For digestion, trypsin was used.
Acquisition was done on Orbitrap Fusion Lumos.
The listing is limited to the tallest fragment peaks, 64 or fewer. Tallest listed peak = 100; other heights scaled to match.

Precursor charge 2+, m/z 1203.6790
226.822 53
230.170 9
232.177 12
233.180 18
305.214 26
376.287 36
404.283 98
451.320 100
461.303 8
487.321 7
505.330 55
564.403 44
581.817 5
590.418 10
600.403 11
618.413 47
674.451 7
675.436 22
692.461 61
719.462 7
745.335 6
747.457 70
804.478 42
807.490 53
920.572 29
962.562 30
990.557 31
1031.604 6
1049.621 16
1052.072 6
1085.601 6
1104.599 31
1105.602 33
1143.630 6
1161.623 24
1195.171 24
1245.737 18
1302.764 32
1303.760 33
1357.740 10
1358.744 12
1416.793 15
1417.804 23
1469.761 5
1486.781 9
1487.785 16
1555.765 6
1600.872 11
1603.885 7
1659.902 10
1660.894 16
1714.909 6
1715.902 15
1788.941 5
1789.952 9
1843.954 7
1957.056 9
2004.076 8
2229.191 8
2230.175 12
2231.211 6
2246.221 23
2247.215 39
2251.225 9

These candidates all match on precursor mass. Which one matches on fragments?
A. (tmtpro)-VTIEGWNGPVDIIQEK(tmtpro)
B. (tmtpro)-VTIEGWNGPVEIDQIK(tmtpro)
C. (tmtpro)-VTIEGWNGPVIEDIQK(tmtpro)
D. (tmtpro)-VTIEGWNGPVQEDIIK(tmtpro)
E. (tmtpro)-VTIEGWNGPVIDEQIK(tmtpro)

(B)
Matched b and y ions per candidate: 16 for A, 22 for B, 19 for C, 17 for D and 19 for E.

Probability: 0.99
Identified fragments:
cleaved tag	305.214
a1	376.287
b1	404.283
y1	451.320
b2-18	487.321
b2	505.330
y2	564.403
a3	590.418
b3-18	600.403
b3	618.413
y3-18	674.451
y3-17	675.436
y3	692.461
a4	719.462
b4	747.457
b5	804.478
y4	807.490
y5	920.572
a6	962.562
b6	990.557
y6-18	1031.604
y6	1049.621
b7	1104.599
b7 isotope	1105.602
b8	1161.623
prec-17^2+	1195.171
y8	1245.737
y9	1302.764
y9 isotope	1303.760
b10	1357.740
b10 isotope	1358.744
y10	1416.793
y10 isotope	1417.804
b11-17	1469.761
b11	1486.781
b11 isotope	1487.785
y12	1659.902
y12 isotope	1660.894
b13	1714.909
y13	1788.941
y13 isotope	1789.952